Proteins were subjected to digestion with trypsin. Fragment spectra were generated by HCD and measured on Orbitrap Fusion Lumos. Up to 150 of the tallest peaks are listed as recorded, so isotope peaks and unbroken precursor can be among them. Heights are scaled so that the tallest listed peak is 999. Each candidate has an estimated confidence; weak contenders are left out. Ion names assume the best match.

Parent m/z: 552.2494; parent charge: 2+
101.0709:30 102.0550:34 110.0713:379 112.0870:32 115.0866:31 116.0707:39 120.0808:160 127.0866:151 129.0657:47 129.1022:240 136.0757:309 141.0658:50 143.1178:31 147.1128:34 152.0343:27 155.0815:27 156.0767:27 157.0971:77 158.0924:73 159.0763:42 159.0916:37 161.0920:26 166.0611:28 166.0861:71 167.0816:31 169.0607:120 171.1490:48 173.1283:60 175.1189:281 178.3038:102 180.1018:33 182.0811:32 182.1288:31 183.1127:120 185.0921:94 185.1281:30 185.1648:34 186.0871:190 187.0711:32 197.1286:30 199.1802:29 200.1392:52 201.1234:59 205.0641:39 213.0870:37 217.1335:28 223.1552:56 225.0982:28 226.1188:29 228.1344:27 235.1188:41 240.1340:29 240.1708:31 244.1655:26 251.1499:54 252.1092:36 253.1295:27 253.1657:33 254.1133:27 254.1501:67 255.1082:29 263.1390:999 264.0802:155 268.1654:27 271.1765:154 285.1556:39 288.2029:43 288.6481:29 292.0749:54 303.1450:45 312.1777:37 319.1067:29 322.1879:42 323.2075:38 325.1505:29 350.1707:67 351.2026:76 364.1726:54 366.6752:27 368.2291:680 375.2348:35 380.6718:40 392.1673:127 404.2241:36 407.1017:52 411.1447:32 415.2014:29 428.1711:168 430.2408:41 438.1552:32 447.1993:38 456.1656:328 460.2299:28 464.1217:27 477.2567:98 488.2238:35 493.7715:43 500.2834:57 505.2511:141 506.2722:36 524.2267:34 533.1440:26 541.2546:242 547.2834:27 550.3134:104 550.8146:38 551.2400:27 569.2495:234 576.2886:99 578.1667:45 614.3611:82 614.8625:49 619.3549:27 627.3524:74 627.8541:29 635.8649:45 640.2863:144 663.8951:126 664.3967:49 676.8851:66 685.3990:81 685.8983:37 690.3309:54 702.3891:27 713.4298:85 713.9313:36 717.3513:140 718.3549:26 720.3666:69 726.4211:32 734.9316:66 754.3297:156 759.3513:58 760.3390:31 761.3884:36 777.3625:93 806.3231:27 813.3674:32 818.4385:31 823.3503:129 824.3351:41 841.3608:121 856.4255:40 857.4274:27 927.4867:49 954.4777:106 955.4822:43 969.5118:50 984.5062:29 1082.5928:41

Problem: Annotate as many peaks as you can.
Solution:
263.14 y2
110.07 immonium H
456.17 b4
541.25 a5
569.25 b5
428.17 a4
120.08 immonium F
754.33 b7
640.29 b6
505.25 b5-CH4SO
823.35 b8-H2O
392.17 b4-CH4SO
841.36 b8
576.29 b6-CH4SO
777.36 b8-CH4SO
166.09 y1
350.17 y3
690.33 b7-CH4SO
141.07 b2-CH4SO
322.19 int. HIA
824.34 b8-NH3
205.06 b2
438.16 b4-H2O
813.37 a8
255.11 b3-CH4SO
319.11 b3

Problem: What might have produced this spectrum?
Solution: M[Oxidation]GNHIANSPF
Confidence in the match: 99%

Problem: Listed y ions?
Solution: y1, y2 and y3.

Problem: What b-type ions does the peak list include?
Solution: b2, b3, b4, b5, b6, b7 and b8.

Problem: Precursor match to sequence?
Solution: That is an error of -2.1 ppm, since the calculated m/z is 552.2506.

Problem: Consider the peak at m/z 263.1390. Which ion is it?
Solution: The peak at m/z 263.1390 is assigned to y2, which represents the last 2 residues (PF), charge 1+.